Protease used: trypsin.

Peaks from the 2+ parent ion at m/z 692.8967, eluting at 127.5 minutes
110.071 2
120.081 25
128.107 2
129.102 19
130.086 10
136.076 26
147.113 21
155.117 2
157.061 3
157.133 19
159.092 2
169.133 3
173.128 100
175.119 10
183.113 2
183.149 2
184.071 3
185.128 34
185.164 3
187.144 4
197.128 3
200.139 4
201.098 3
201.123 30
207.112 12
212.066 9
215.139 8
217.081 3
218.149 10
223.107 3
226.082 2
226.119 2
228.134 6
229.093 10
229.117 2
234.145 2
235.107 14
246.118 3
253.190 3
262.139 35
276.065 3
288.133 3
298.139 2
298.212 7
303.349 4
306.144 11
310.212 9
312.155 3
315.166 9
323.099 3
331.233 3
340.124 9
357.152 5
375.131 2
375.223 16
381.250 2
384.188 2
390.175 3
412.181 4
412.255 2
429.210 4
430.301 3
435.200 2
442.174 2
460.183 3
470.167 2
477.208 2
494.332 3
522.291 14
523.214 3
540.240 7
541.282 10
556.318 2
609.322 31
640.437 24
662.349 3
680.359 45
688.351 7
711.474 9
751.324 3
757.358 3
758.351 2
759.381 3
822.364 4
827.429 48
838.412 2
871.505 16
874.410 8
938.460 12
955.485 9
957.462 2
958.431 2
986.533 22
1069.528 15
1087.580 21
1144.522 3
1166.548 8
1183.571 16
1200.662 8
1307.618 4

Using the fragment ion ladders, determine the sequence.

Precursor neutral mass is 1383.779 Da (m/z 692.8967, charge state 2+).

Here is the y series, read from the C-terminus and starting from water plus a proton (19.018):
y1 147.113: +128.095 = K
y2 218.149: +71.036 = A
y3 331.233: +113.084 = L/I
y4 430.301: +99.068 = V
y6 640.437: +210.136 = a gap that could be L/I + P
y7 711.474: +71.037 = A
y8 871.505: +160.031 = C(+57.02)
y9 986.533: +115.028 = D
y10 1087.580: +101.047 = T
y11 1200.662: +113.082 = L/I
The gap from the last y ion to the whole peptide (MH+) is 184.12, which corresponds to a gap that could be A + L/I

Starting from a proton (1.007), the b series reads from the N-terminus:
b2 185.128: +184.121 = a gap that could be A + L/I
b3 298.212: +113.084 = L/I
b ion 955.485: +657.273 = a gap that this step does not resolve

What the steps support is {184.121}LTDC(+57.02)A{210.136}VLAK; they leave the rest open. I and L are not distinguished.

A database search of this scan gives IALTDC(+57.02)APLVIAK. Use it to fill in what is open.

IA weighs 184.121, for the gap of 184.121.
PL weighs 210.137, for the gap of 210.136.
Whole peptide: calculated 1383.780 Da, measured 1383.779.

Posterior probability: 99%
Peaks accounted for: 185.128 b2, 201.123 y2-NH3, 640.437 y6, 986.533 y9, 1087.580 y10, 147.113 y1, 129.102 y1-H2O, 157.133 a2, 871.505 y8, 218.149 y2, 130.086 y1-NH3, 711.474 y7, 955.485 b9, 310.212 int. PLV, 1200.662 y11, 298.212 b3, 200.139 y2-H2O, 331.233 y3, 494.332 int. PLVIA, 430.301 y4, 381.250 b4-H2O